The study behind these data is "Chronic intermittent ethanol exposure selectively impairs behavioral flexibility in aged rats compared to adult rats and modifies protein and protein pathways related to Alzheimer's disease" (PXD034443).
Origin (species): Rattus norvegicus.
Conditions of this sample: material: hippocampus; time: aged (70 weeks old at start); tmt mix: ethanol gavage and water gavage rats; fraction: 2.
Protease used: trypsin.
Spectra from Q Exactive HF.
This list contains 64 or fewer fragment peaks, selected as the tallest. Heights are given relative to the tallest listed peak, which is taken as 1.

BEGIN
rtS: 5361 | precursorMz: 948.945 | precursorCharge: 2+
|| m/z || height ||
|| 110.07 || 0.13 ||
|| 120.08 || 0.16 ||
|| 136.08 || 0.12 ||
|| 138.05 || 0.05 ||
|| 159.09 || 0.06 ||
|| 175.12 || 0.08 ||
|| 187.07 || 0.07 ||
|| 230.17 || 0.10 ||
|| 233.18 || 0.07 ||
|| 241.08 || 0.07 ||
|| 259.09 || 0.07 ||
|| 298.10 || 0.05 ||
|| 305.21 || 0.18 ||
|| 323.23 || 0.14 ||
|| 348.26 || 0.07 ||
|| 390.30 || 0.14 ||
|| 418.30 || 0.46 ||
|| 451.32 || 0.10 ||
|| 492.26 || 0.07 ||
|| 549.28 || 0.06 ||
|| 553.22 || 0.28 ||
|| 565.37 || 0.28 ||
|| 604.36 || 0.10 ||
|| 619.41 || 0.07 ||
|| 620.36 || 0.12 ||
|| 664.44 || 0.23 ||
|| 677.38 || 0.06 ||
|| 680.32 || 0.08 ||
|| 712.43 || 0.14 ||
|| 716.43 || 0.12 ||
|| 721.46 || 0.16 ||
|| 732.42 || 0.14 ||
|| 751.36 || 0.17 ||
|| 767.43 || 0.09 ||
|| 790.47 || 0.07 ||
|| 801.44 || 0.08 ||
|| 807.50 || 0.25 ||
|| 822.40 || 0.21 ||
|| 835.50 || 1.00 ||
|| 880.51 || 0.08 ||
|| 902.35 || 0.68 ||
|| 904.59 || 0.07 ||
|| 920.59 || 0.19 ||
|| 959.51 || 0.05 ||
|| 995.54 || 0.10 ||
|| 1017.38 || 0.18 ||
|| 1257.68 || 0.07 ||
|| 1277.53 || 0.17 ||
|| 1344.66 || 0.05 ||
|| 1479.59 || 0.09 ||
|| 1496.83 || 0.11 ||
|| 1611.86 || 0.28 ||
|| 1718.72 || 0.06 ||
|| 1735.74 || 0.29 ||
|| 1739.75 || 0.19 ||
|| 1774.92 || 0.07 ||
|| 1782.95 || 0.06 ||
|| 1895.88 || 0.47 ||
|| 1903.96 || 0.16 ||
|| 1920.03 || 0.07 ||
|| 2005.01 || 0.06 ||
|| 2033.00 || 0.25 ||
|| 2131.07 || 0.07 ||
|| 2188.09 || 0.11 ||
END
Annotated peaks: y1 (175.12); y4 (553.22); y7 (902.35); y8 (1017.38); y10 (1277.53); y12 (1479.59); b1 (418.30); b3 (620.36); b4 (767.43); b5 (880.51); b6 (995.54); b9 (1344.66); a1 (390.30); imm. F (120.08); tag ion (305.21)
Candidates, best first:
1) (tmtpro)-ISDFLN(deam)SFDMSC(cam)R - secure
Mods: a TMTpro tag on the N-terminus, deamidation on N6 and carbamidomethylation on C12 | Chemical formula: C75[13C]7H126N18[15N]2O27S2 | Matched intensity: 29% | Cleavages seen: 7 of 12 | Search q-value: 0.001 | Protein's organism: Rattus norvegicus | Order taken from the database: S2-D3, S7-D9, M10-C12